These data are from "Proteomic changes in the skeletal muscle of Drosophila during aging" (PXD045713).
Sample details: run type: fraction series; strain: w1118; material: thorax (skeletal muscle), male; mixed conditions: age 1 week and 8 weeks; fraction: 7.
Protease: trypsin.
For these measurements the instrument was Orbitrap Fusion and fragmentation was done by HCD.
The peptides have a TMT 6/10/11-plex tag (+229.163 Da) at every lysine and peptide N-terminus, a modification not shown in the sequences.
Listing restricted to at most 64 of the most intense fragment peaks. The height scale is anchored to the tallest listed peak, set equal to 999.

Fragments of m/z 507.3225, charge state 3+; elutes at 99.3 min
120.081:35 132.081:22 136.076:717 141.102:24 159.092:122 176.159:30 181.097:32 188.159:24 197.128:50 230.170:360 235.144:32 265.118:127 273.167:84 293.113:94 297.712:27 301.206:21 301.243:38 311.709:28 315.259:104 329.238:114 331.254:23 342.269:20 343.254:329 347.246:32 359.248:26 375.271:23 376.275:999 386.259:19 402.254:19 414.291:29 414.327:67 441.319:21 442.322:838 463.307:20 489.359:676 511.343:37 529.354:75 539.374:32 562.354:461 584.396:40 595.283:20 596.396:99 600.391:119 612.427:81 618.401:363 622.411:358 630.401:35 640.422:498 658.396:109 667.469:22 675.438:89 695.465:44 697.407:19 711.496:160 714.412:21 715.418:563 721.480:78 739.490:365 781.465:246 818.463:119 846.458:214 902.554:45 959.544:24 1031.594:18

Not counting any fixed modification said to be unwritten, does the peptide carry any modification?
No modifications to list.

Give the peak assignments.
- 376.28: y1
- 442.32: b2
- 136.08: Imm-Y
- 489.36: y2
- 640.42: b4
- 739.49: b5
- 618.40: y3
- 230.17: tag ion
- 622.41: b4-H2O
- 343.25: b1
- 781.47: y4
- 711.50: a5
- 265.12: int(YE-CO)
- 600.39: y3-H2O
- 315.26: a1
- 293.11: int(YE)
- 612.43: a4
- 721.48: b5-H2O
- 414.33: a2
- 197.13: int(VP)
- 902.55: b6
- 539.37: b3
- 359.25: y1-NH3
- 1031.59: b7

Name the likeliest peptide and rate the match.
IVPTVYELK
Assignment confidence: high, 99%
Competing matches: -

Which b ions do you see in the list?
b1, b2, b3, b4, b5, b6 and b7.